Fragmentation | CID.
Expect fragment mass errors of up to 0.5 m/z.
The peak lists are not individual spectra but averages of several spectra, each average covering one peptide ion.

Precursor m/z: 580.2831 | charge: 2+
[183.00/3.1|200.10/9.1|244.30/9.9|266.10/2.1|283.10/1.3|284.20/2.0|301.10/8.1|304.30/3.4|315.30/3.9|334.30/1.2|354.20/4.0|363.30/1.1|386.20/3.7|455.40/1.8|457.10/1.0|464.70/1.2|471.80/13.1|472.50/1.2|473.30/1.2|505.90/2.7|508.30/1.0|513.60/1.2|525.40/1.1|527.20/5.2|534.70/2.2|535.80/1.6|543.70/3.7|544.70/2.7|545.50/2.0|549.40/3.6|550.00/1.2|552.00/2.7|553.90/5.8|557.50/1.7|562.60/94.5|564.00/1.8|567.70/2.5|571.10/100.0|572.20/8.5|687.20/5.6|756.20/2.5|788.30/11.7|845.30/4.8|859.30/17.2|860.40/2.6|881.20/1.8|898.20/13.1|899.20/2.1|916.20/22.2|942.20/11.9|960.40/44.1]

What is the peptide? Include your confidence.
AQTATDGEAAPK (confidence 0.99)

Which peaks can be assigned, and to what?
244.30 = y2, 315.30 = y3, 386.20 = y4, 687.20 = y7, 788.30 = y8, 859.30 = y9, 960.40 = y10, 200.10 = b2, 301.10 = b3, 845.30 = b9, 916.20 = b10, 471.80 = y10-H2O(2+), 183.00 = b2-NH3, 284.20 = b3-NH3, 354.20 = b4-H2O, 756.20 = b8-H2O, 898.20 = b10-H2O, 571.10 = precursor-H2O(2+), 860.40 = y9 13C

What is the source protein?
Meiotically up-regulated protein C8C9.04 (SPAC8C9.04, O14273), residues 620 to 631.

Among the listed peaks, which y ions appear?
y2, y3, y4, y7, y8, y9 and y10.

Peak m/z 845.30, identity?
The ion b9 accounts for m/z 845.30: the first 9 residues (AQTATDGEA), charge 1+.